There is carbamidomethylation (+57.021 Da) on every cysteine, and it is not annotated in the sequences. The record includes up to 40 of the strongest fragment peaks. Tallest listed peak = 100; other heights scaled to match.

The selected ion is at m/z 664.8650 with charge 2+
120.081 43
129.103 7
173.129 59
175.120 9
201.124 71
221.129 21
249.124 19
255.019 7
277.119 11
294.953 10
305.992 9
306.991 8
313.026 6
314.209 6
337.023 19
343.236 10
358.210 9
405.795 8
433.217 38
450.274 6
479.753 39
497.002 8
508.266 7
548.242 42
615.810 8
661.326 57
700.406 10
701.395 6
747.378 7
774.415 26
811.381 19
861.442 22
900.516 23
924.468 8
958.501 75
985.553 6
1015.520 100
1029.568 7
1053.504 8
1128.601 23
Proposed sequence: SLLGPSLLDGNSR
Probability correct: 99%
Not ruled out: none close
Elemental formula: C56H97N17O20 | Theoretical neutral mass: 1327.7096 Da | Precursor mass error: +4.4 ppm | Organism: Homo sapiens | Neutral mass: 1327.715 Da | Stretches of unproven order: S1-L2, G10-S12
Labelled peaks:
120.081 43 ?
129.103 7 ?
173.129 59 a_2+
175.120 9 y_1+
201.124 71 b_2+
221.129 21 ?
249.124 19 ?
255.019 7 ?
277.119 11 ?
294.953 10 ?
305.992 9 ?
306.991 8 ?
313.026 6 ?
314.209 6 b_3+
337.023 19 ?
343.236 10 ?
358.210 9 ?
405.795 8 ?
433.217 38 y_4+
450.274 6 b_5-H2O+
479.753 39 y_9++
497.002 8 ?
508.266 7 y_10++
548.242 42 y_5+
615.810 8 ?
661.326 57 y_6+
700.406 10 ?
701.395 6 ?
747.378 7 ?
774.415 26 y_7+
811.381 19 ?
861.442 22 y_8+
900.516 23 ?
924.468 8 ?
958.501 75 y_9+
985.553 6 ?
1015.520 100 y_10+
1029.568 7 ?
1053.504 8 ?
1128.601 23 y_11+

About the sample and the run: Sample species: Homo sapiens. Fragment ions were generated by HCD.